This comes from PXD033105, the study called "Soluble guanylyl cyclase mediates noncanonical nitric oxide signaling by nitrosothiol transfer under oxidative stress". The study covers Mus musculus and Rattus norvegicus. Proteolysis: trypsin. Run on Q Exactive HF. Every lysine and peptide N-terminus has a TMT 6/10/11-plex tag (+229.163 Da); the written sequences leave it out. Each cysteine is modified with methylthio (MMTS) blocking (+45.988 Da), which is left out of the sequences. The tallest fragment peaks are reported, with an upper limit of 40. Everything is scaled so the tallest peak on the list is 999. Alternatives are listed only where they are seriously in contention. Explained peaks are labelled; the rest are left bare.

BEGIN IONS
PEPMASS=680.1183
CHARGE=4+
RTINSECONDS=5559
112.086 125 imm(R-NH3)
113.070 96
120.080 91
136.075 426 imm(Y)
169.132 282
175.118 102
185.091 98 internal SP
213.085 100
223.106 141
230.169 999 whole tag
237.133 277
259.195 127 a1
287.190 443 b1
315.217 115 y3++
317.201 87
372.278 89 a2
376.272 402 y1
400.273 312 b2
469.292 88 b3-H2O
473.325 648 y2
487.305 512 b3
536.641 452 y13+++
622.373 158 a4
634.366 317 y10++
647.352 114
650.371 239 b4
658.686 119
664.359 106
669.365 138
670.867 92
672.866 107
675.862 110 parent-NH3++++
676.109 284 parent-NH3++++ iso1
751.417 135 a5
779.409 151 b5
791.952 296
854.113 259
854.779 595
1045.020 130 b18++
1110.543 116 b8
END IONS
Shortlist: {"GLSYETTESPRPVGQAADRPK": "99%"}
Elemental formula: C112[13C]8H195N31[15N]2O38; Error: -4.0 ppm; Intensity explained: 68%; Cleavages seen: 10 of 20; Protein: Reticulon-1 (Rtn1, Q64548); Taxon: Rattus norvegicus; Observed mass: 2716.444 Da; Residues whose order the peaks leave open: T6-E8, S9-R11, P12-D18